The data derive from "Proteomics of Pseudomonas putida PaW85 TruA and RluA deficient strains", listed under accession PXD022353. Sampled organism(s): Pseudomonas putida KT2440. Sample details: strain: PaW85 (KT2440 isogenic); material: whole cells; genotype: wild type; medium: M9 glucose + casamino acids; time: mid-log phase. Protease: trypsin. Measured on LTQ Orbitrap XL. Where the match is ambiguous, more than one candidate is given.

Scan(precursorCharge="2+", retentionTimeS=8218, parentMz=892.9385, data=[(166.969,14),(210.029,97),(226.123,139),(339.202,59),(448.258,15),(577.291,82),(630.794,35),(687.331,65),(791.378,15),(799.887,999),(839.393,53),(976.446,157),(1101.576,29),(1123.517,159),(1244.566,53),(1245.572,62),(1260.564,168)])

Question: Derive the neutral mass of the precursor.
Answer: Neutral mass: 1783.862 Da; formula: (m/z − 1.00728) × 2.

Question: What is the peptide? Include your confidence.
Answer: SVPQLHFHFDESVSR
How sure: 99%

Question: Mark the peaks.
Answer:
m/z 448.258: y4
m/z 577.291: y5
m/z 839.393: y7
m/z 976.446: y8
m/z 1123.517: y9
m/z 1260.564: y10
m/z 630.794: y10++
m/z 687.331: y11++
m/z 799.887: y13++
m/z 791.378: y13-NH3++
m/z 339.202: internal PQL

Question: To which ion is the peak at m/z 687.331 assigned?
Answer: For m/z 687.331, the assignment is y11++: the last 11 residues (LHFHFDESVSR), charge 2+.

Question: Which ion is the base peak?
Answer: Assignment for m/z 799.887: y13++, i.e. the last 13 residues (PQLHFHFDESVSR), charge 2+.